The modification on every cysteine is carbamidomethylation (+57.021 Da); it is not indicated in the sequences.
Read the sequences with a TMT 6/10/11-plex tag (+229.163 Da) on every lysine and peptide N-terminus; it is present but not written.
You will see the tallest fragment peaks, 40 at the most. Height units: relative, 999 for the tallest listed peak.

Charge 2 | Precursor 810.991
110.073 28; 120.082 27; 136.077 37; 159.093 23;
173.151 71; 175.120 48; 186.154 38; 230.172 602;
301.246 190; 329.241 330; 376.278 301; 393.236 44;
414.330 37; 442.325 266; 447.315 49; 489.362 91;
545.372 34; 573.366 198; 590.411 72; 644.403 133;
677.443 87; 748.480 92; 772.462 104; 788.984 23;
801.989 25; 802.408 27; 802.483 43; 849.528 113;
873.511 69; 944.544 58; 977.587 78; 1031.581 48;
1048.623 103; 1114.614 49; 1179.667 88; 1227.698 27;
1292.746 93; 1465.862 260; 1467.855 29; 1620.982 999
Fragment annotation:
parent 1620.982
intact tag 230.172
b1 329.241
y1 376.278
b2 442.325
b3 573.366
a1 301.246
b4 644.403
y6 849.528
b5 772.462
y8 1048.623
y10 1292.746
y5 748.480
y2 489.362
y9 1179.667
y4 677.443
y7 977.587
y3 590.411
b6 873.511
b7 944.544
b9-H2O 1114.614
b8 1031.581
parent-NH3 2+ 802.483
a2 414.330
a3 545.372
b10-H2O 1227.698
parent-H2O 2+ 801.989
Peptide call: VLMAQTASTIK
Estimated confidence: 99%
Molecular formula: C66[13C]8H131N15[15N]2O20S; Calculated mass: 1619.9686 Da; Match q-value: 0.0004; Species: Cupriavidus necator; Neutral mass: 1619.967 Da; Order not shown by the fragments: none

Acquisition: The specimen is from Cupriavidus necator H16. Recorded for this sample: strain: H16; material: cells. Protease used: trypsin. MS/MS acquired on Q Exactive. These are deconvoluted peaks, so an ion of higher charge, the precursor included, can appear at its 1+ m/z.